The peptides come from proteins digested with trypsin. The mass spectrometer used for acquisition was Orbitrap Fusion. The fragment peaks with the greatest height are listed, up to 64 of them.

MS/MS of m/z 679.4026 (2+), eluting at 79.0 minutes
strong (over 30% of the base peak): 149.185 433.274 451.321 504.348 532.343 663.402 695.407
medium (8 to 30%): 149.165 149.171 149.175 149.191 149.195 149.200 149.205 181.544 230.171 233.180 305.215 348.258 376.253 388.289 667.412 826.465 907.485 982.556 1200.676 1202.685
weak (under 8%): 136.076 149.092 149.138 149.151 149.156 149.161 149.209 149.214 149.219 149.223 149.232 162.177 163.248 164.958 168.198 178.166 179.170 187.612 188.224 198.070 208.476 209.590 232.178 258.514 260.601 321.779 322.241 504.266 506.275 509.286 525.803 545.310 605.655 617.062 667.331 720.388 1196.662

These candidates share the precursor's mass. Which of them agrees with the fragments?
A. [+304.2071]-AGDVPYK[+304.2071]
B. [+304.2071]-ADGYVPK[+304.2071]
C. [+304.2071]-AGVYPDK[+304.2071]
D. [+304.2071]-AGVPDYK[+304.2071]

The answer is [+304.2071]-AGVYPDK[+304.2071], option C. b and y ions with a match: 5 for A, 4 for B, 9 for C and 7 for D.

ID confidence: high, 90%
Annotation:
- 136.076: Y immonium
- 305.215: whole tag
- 348.258: a1
- 376.253: b1
- 433.274: b2
- 451.321: y1
- 504.348: a3
- 532.343: b3
- 663.402: y3
- 667.412: a4
- 695.407: b4
- 826.465: y4
- 907.485: b6
- 982.556: y6